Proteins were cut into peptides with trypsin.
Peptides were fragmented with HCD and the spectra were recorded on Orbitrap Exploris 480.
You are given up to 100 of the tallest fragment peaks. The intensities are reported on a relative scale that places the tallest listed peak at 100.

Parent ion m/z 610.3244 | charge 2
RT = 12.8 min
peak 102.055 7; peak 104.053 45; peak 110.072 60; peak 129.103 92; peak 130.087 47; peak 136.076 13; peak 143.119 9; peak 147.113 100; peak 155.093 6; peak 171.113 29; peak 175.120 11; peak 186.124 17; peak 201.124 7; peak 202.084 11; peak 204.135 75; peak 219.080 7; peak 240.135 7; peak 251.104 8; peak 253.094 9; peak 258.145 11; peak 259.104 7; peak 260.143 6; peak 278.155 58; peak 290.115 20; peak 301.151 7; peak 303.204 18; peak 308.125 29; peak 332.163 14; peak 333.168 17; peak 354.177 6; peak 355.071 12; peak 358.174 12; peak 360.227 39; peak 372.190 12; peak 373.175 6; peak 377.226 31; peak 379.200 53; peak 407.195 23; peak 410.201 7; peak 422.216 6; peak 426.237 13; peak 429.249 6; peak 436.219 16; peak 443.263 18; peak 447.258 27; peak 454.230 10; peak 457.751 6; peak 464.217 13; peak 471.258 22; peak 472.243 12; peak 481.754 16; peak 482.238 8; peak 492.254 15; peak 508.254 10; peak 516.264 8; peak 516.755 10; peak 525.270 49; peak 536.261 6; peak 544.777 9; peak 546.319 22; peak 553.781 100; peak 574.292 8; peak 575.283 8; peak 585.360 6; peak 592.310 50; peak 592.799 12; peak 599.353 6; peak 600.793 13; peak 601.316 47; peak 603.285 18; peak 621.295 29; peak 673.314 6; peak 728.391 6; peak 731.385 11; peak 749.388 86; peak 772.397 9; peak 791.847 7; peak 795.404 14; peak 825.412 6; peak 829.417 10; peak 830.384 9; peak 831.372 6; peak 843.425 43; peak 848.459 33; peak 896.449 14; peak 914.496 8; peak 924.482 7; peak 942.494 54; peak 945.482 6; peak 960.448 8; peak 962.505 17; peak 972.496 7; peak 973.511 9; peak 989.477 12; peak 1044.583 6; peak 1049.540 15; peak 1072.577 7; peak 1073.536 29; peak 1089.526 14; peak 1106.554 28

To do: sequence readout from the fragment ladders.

Charge 2+ and m/z 610.3244 put the neutral mass of the precursor at 1218.634 Da.

y ladder as read from the C-terminus, with water plus a proton (19.018) as the base:
y1 147.113: +128.095 = K
y2 278.155: +131.042 = M
y3 377.226: +99.071 = V
y4 492.254: +115.028 = D
y5 621.295: +129.041 = E
y6 749.388: +128.093 = K
y7 848.459: +99.071 = V
y8 962.505: +114.046 = N
y9 1049.540: +87.035 = S
y10 1106.554: +57.014 = G
Step from the final y ion to the whole peptide (MH+): 113.09 = L/I

b series, read from the N-terminus, starting from a proton (1.007):
b2 171.113: +170.106 = a gap that may be A + V, or G + L/I (this step gives no order)
b3 258.145: +87.032 = S
b4 372.190: +114.045 = N
b5 471.258: +99.068 = V
b6 599.353: +128.095 = K
b7 728.391: +129.038 = E
b8 843.425: +115.034 = D
b9 942.494: +99.069 = V
b10 1073.536: +131.042 = M
The gap from the last b ion to the whole peptide (MH+, less water) is 128.09, which corresponds to K

The matched peptide reads LGSNVKEDVMK and has a calculated mass of 1218.628 Da. These steps cannot tell L from I.

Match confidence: firm, 99%
Interpreted peaks:
553.781	y10^2
147.113	y1
129.103	y1-H2O
749.388	y6
278.155	y2
942.494	b9
525.270	y9^2
601.316	p-H2O^2
130.087	y1-NH3
104.053	imm M
843.425	b8
848.459	y7
377.226	y3
621.295	y5
171.113	b2
1073.536	b10
1106.554	y10
471.258	b5
603.285	y5-H2O
443.263	a5
962.505	y8
481.754	y8^2
1049.540	y9
492.254	y4
1089.526	y10-NH3
372.190	b4
472.243	int. VKED
358.174	int. GSNV
202.084	int. SN
731.385	y6-H2O
258.145	b3
454.230	b5-NH3
516.755	y9-NH3^2
143.119	a2
544.777	y10-H2O^2
914.496	a9
516.264	y9-H2O^2
259.104	int. GSN
301.151	int. SNV
240.135	b3-H2O
924.482	b9-H2O
102.055	imm E
373.175	int. KED
422.216	b8^2
599.353	b6
429.249	int. SNVK
260.143	y2-H2O
728.391	b7
825.412	b8-H2O
354.177	b4-H2O
945.482	y8-NH3